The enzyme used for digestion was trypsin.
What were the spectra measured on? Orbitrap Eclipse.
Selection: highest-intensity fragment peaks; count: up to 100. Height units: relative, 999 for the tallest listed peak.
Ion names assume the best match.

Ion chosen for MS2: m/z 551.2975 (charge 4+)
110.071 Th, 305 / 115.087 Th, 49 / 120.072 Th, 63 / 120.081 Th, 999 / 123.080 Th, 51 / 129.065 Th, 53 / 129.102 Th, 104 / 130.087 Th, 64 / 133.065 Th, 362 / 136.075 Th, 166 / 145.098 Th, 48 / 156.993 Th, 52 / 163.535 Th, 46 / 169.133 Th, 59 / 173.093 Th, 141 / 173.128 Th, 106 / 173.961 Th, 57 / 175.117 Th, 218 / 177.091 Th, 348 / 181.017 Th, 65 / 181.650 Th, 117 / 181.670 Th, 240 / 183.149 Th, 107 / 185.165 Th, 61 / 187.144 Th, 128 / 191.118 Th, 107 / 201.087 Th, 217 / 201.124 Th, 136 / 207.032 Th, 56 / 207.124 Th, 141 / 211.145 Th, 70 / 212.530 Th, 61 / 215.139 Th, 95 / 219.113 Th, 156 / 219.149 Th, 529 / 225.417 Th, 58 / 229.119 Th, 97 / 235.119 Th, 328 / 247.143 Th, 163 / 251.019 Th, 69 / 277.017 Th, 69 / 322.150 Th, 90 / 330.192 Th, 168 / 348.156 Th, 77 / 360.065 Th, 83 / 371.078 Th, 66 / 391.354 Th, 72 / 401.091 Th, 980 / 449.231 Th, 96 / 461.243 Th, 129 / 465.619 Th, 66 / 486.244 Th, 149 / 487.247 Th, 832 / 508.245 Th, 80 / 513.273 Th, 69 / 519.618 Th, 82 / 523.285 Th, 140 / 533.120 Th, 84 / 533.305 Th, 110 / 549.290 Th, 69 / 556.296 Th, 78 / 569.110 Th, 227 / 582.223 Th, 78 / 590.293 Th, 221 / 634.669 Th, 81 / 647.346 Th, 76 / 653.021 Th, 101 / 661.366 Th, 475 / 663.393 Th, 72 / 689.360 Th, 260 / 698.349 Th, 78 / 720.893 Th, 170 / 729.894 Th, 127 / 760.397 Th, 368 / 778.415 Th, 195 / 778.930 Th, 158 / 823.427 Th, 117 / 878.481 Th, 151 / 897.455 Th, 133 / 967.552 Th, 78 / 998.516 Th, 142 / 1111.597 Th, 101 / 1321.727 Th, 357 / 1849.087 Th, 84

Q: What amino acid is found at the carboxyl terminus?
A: Arginine, R.

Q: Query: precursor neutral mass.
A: The value is 2201.161 Da, the product of (m/z − 1.00728) and 4.

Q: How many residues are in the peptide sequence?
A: It contains 20 residues.

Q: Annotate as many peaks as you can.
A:
- 175.117: y(1) +R
- 461.243: y(4) +QTG
- 590.293: y(5) +E
- 689.360: y(6) +V
- 760.397: y(7) +A
- 897.455: y(8) +H
- 449.231: y(8) 2+
- 998.516: y(9) +T
- 1111.597: y(10) +L
- 556.296: y(10) 2+
- 1321.727: y(12) +PL
- 661.366: y(12) 2+
- 729.894: y(13) 2+ +H
- 778.415: y(14) 2+ +P
- 878.481: y(16) 2+ +LS
- 247.143: b(2) +VF
- 647.346: b(6)
- 720.893: y(13)-H2O 2+
- 219.149: a(2)
- 322.150: internal SPH
- 348.156: internal FAE
- 110.071: imm(H)
- 120.081: imm(F)

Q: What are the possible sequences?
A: VFAELSPHPLLTHAVEQTGR
How sure: very high

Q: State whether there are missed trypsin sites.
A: Count: 0.

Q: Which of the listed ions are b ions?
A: b2 and b6.